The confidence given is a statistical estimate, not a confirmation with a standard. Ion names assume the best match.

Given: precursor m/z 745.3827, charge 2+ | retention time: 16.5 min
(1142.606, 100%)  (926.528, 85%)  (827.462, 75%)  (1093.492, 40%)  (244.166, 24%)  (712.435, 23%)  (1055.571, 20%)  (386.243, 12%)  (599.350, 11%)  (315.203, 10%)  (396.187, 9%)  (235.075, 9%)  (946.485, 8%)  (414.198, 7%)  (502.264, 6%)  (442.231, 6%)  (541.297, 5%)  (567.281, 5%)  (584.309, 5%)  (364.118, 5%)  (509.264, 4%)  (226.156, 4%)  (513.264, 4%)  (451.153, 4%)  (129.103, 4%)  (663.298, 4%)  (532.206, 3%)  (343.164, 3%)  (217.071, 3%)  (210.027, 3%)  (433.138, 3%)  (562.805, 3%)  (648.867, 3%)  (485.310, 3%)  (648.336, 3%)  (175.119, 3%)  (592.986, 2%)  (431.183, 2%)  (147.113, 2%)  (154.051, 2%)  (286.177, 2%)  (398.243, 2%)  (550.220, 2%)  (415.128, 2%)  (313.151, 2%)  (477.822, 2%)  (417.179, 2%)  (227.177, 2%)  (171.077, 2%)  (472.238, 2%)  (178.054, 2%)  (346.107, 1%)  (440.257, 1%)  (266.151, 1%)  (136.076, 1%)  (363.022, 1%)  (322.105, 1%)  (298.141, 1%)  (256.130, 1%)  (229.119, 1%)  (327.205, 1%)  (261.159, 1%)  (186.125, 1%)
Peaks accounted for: 129.10: y1-H2O; 147.11: y1; 226.16: y2-H2O; 229.12: internal EV; 235.08: internal SM(ox); 244.17: y2; 315.20: y3; 322.11: internal SM(ox)S; 327.21: internal LNV; 343.16: internal DLN; 346.11: internal M(ox)SE-H2O; 364.12: internal M(ox)SE; 386.24: y4; 398.24: internal LNVA; 417.18: b4-H2O; 442.23: internal VDLN; 451.15: internal SM(ox)SE; 485.31: y5; 562.81: y11-H2O²⁺; 599.35: y6; 663.30: b6; 712.44: y7; 827.46: y8; 926.53: y9; 1055.57: y10; 1142.61: y11
Proposed sequence: ISM(ox)SEVDLNVAAPK
Assignment confidence: 99%
Modified residues: oxidation on M3
Formula: C63H108N16O23S
Monoisotopic mass: 1488.7494 Da
Bond coverage: 11 of 13
Order not shown by the fragments: I1-M3

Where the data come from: The protease here was trypsin.